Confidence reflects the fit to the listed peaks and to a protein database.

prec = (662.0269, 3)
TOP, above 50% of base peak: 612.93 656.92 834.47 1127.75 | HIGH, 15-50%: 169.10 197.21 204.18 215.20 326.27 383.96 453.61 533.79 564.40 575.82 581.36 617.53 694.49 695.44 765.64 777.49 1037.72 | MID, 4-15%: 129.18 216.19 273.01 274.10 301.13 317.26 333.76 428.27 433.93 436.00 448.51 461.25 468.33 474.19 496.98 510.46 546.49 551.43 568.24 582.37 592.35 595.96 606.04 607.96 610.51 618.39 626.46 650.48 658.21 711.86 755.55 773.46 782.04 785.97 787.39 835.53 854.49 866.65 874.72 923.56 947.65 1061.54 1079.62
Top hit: VRPDIIATGNIGC(cam)ATQIGK
How sure: 99%
Modified residues: carbamidomethylation on C13 | Molecular formula: C84H146N26O27S | Calculated monoisotopic mass: 1983.0571 Da
Peaks accounted for:
ion	m/z
y2+	204.18
y3+	317.26
y4-NH3+	428.27
b8++	433.93
b4+	468.33
y9++	474.19
b10-H2O++	510.46
y5+	546.49
b5-NH3+	564.40
b11++	575.82
b5+	581.36
b5+ iso1	582.37
y12++	610.51
y6+	617.53
b6+	694.49
b6+ iso1	695.44
b7+	765.64
y7+	777.49
y8+	834.47
y8+ iso1	835.53
b8+	866.65
b9+	923.56
y9+	947.65
b10+	1037.72
y10+	1061.54

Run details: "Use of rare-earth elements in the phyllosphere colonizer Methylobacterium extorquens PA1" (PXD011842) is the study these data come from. Organism(s): Methylorubrum extorquens PA1. Conditions of this sample: strain: PA1; material: bacterial cells. The digestion used trypsin. MS instrument: Orbitrap Fusion | fragmentation: HCD. Fragment masses are of low resolution, good to about 0.5 m/z.